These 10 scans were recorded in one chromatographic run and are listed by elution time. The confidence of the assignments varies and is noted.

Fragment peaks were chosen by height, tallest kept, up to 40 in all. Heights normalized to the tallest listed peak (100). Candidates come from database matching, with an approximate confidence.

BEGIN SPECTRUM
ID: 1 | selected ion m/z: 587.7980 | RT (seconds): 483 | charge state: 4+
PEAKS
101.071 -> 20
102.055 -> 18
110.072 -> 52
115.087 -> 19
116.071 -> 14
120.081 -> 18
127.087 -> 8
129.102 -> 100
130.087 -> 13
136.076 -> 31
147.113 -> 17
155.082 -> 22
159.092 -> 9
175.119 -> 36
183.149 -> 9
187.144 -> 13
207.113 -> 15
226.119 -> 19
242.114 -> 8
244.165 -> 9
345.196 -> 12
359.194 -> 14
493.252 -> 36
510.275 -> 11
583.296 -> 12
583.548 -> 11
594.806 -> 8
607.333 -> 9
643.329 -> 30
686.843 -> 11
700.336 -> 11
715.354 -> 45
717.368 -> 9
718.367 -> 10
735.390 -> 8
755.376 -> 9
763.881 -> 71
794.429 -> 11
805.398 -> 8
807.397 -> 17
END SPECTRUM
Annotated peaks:
175.119,y_1
594.806,y_9++
643.329,y_10++
686.843,y_11++
715.354,y_12++
763.881,y_13++
807.397,y_14++
510.275,b_5
607.333,b_6
735.390,b_7
493.252,b_5-NH3
718.367,b_7-NH3
359.194,b_7-H2O++
805.398,b_8-NH3
101.071,a_1
583.296,parent-H2O++++
127.087,internal PG-CO
155.082,internal PG
226.119,internal PQ
242.114,internal SPG
102.055,imm. E
583.548,parent-H2O++++ isotope
Peptide candidates:
1. QARPGPQSPGSPLEEERQTQR (90%)
Order not fixed by the main ion series: Q1-G5, L13-Q20

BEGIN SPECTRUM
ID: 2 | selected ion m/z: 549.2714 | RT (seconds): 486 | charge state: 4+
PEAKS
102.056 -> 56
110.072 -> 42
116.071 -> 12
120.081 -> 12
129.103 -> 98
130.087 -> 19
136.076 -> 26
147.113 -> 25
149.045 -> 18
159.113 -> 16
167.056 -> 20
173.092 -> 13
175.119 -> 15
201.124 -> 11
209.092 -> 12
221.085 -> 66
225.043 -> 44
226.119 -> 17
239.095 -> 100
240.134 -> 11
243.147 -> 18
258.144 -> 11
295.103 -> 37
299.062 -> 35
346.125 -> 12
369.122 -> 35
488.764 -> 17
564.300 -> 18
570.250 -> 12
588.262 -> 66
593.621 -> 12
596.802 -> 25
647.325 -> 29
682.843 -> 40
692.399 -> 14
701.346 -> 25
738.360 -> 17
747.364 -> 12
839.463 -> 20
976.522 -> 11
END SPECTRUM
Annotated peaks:
147.113,y_1
564.300,y_5
692.399,y_6
839.463,y_7
976.522,y_8
488.764,y_8++
596.802,y_10++
647.325,y_11++
682.843,y_12++
747.364,y_13++
243.147,b_2
588.262,b_5
701.346,b_6
129.103,y_1-H2O
130.087,y_1-NH3
258.144,y_2-NH3
173.092,y_3-NH3++
738.360,y_13-H2O++
226.119,b_2-NH3
570.250,b_5-H2O
346.125,internal TED
102.056,imm. E
110.072,imm. H
120.081,imm. F
Peptide candidates:
1. NKTEDLEATSEHFKTTSQK (99%)
Order not fixed by the main ion series: N1-K2, T3-D5, S10-E11, T15-Q18

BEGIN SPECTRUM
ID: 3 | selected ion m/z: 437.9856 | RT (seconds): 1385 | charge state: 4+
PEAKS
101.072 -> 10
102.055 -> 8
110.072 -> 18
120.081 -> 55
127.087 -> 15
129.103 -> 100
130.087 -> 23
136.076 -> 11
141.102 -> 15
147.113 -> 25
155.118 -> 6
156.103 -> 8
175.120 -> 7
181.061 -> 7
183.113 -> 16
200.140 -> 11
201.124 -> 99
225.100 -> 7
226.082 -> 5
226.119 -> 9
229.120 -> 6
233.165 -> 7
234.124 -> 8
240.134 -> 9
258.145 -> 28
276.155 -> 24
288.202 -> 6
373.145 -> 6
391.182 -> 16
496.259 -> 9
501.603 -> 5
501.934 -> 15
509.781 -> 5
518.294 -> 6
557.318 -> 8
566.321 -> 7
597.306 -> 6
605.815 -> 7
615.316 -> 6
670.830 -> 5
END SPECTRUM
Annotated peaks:
147.113,y_1
276.155,y_2
391.182,y_3
509.781,y_8++
566.321,y_9++
229.120,b_2
129.103,y_1-H2O
130.087,y_1-NH3
258.145,y_2-H2O
615.316,y_5-H2O
557.318,y_9-H2O++
201.124,a_2
101.072,imm. Q
102.055,imm. E
120.081,imm. F
Peptide candidates:
1. DLQNFLKKENKN(deam)EK (80%)
2. DLQNFLKKEN(deam)KNEK (10%)

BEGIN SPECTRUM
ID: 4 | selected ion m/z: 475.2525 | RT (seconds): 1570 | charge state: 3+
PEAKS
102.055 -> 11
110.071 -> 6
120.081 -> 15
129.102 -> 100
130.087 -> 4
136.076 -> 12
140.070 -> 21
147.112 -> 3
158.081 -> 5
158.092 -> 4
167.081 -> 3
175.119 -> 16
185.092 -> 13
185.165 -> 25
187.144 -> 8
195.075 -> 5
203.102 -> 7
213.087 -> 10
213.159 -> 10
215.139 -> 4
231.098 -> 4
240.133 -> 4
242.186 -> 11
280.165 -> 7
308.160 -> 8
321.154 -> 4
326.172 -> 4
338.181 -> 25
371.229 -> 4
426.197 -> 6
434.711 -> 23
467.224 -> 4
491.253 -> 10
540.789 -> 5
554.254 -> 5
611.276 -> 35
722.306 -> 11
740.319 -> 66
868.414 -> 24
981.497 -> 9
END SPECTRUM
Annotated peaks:
175.119,y_1
338.181,y_2
467.224,y_3
554.254,y_4
611.276,y_5
740.319,y_6
868.414,y_7
434.711,y_7++
981.497,y_8
491.253,y_8++
540.789,y_9++
231.098,b_2
158.092,y_1-NH3
321.154,y_2-NH3
722.306,y_6-H2O
426.197,y_7-NH3++
213.087,b_2-H2O
326.172,b_3-H2O
102.055,a_1
203.102,a_2
185.165,internal IV-CO
187.144,internal TI-CO
213.159,internal IV
215.139,internal TI
242.186,internal LK
371.229,internal LKE
136.076,imm. Y
Peptide candidates:
1. ETIVLKEGSEYR (99%)
Order not fixed by the main ion series: E1-T2

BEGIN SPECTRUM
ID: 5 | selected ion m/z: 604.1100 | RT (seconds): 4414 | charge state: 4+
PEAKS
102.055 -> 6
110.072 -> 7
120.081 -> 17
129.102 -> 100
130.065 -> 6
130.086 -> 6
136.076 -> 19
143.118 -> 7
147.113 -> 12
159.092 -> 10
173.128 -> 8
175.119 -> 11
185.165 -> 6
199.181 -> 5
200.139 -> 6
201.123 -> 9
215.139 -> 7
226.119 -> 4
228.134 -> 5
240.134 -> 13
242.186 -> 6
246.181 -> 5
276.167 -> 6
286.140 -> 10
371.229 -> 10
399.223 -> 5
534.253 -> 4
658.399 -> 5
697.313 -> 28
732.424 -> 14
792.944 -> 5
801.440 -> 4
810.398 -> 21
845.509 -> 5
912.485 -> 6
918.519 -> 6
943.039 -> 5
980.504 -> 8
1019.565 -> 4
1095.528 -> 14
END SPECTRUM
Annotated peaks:
147.113,y_1
246.181,y_2
732.424,y_7
845.509,y_8
801.440,y_15++
943.039,y_18++
242.186,b_2
129.102,y_1-H2O
130.086,y_1-NH3
399.223,b_4-NH3
1019.565,b_20-NH3++
102.055,imm. E
Peptide candidates:
1. LKSSIGLINEKAADKLGSTQIVK (90%)
Order not fixed by the main ion series: L1-K2, S3-I5, G6-I8, N9-K15, G17-I21

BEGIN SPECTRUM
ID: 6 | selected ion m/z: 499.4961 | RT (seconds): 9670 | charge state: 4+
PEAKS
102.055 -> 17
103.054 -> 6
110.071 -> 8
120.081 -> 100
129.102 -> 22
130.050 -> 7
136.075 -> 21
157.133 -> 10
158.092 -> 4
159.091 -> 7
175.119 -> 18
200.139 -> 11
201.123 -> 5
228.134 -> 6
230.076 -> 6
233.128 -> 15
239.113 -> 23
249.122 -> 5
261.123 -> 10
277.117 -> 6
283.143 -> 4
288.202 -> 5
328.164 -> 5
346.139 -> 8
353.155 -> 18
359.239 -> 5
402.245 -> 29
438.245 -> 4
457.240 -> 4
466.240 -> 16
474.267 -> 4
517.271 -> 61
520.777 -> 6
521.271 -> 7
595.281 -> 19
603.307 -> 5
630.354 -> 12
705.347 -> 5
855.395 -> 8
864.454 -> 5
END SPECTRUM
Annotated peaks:
175.119,y_1
288.202,y_2
402.245,y_3
517.271,y_4
630.354,y_5
864.454,y_7
239.113,b_2
353.155,b_3
466.240,b_4
595.281,b_5
855.395,b_7
158.092,y_1-NH3
438.245,a_4
200.139,internal NL-CO
228.134,internal NL
230.076,internal N(deam)N
233.128,internal PY-CO
249.122,internal FE-CO
261.123,internal PY
277.117,internal FE
102.055,imm. E
110.071,imm. H
120.081,imm. F
136.075,imm. Y
Peptide candidates:
1. THNLEPYFESFIN(deam)NLR (95%)
Order not fixed by the main ion series: T1-H2, P6-Y7, F8-E9, S10-F11

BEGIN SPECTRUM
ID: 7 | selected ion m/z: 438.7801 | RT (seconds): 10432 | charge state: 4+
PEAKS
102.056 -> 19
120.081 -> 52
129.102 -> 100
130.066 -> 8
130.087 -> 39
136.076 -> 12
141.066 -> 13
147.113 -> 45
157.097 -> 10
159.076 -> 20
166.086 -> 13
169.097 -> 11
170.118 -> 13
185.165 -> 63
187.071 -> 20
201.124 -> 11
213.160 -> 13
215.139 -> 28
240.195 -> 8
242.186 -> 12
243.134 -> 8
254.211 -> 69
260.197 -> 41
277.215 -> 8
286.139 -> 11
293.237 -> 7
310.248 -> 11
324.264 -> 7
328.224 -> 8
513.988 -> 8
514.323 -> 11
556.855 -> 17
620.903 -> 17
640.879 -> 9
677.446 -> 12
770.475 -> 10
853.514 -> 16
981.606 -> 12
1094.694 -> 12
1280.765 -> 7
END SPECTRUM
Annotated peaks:
147.113,y_1
260.197,y_2
556.855,y_9++
620.903,y_10++
677.446,y_11++
770.475,y_13++
513.988,y_13+++
213.160,b_2
129.102,y_1-H2O
130.087,y_1-NH3
981.606,y_8-H2O
1094.694,y_9-H2O
185.165,a_2
242.186,a_3
286.139,internal VGE
102.056,imm. E
514.323,y_13+++ isotope
Peptide candidates:
1. LVGELKLDRLLLELK (90%)
Order not fixed by the main ion series: L1-V2, G3-E4, L7-E13

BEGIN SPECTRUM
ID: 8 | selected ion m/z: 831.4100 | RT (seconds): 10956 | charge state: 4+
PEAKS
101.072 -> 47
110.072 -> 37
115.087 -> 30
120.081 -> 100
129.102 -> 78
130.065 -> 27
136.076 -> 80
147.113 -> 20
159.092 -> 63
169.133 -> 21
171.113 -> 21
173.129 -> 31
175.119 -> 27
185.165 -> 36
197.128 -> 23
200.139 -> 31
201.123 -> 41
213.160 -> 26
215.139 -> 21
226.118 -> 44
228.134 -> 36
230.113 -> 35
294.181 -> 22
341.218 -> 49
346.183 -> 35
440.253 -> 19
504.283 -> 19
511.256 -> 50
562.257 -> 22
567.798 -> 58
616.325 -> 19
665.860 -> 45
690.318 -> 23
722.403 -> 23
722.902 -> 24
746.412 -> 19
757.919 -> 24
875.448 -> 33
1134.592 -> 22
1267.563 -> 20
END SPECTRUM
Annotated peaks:
175.119,y_1
346.183,y_3
562.257,y_5
690.318,y_6
1267.563,y_11
511.256,b_9++
1134.592,b_10
567.798,b_10++
616.325,b_11++
665.860,b_12++
722.403,b_13++
757.919,b_14++
169.133,internal PV-CO
171.113,internal LG
185.165,internal VL-CO
197.128,internal PV
213.160,internal VL
226.118,internal PQ
230.113,internal QT
101.072,imm. Q
110.072,imm. H
136.076,imm. Y
159.092,imm. W
722.902,b_13++ isotope
Peptide candidates:
1. RELDALGHELPVLAPQWEGYDELQTDGNR with an M+1 precursor (90%)
Order not fixed by the main ion series: R1-E9, P15-E18, G19-L23, T25-D26, G27-N28

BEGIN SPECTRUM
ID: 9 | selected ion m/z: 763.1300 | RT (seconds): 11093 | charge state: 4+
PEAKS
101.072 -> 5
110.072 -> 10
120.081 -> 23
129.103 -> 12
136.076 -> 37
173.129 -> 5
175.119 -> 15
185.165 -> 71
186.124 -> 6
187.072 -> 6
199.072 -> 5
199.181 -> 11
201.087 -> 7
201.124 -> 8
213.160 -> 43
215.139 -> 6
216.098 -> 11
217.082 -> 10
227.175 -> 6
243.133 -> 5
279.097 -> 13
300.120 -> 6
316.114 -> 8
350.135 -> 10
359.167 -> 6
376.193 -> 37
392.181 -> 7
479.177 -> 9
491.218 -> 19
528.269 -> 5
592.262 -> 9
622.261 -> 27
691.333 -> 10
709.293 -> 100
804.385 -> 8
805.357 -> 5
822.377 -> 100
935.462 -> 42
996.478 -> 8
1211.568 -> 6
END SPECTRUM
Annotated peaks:
175.119,y_1
376.193,y_3
491.218,y_4
622.261,y_5
709.293,y_6
822.377,y_7
935.462,y_8
213.160,b_2
691.333,b_6
359.167,y_3-NH3
805.357,y_7-NH3
185.165,a_2
173.129,internal IS-CO
187.072,internal DA
199.072,internal TD-H2O
199.181,internal IL-CO
201.087,internal AE
201.124,internal IS
215.139,internal EI-CO
216.098,internal SQ
217.082,internal TD
227.175,internal IL
243.133,internal EI
279.097,internal YD
316.114,internal DAE
350.135,internal YDA
392.181,internal LYD
479.177,internal YDAE
101.072,imm. Q
110.072,imm. H
136.076,imm. Y
Peptide candidates:
1. VLYDAEISQIHQSVTDTNVILSMDNSR with an M+1 precursor (85%)
2. something unlisted (15%)
Order not fixed by the main ion series: V1-L2, Y3-E6, I7-V19, N25-S26

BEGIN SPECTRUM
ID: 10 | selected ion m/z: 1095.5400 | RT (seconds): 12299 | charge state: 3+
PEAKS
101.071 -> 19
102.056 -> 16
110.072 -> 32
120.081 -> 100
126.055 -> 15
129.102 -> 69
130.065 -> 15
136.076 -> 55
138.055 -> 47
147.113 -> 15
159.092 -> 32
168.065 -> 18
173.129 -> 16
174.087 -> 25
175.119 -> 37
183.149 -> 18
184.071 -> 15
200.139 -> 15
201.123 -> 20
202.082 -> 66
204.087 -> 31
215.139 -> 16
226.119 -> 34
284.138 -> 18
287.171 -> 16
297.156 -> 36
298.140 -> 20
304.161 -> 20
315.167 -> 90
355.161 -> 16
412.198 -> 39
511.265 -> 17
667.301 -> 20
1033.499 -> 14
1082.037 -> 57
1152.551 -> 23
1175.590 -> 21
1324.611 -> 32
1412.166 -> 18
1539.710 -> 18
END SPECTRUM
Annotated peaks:
175.119,y_1
304.161,y_2
667.301,y_5
1152.551,y_9
1324.611,y_11
1539.710,y_13
1033.499,y_17++
1082.037,y_18++
202.082,b_2
315.167,b_3
184.071,b_2-H2O
297.156,b_3-H2O
298.140,b_3-NH3
174.087,a_2
287.171,a_3
173.129,internal SL-CO
201.123,internal SL
284.138,internal WP
412.198,internal PWQ
511.265,internal PWQV
101.071,imm. Q
102.056,imm. E
120.081,imm. F
136.076,imm. Y
159.092,imm. W
Peptide candidates:
1. NSLFGSVETWPWQVLSKGDKEEVAYEER with an M+1 precursor (90%)
Order not fixed by the main ion series: N1-S2, F4-W10, W12-L15, S16-K17, G18-D19, K20-V23, A24-E26

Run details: Material from Homo sapiens was analysed. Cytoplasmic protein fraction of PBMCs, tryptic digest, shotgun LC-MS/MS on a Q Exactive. Conditions of this sample: material: peripheral blood mononuclear cells; treatment: inflammatory stimulation plus dexamethasone; extract: cytoplasmic proteins. The proteins underwent trypsin digestion. Ion dissociation was performed by HCD.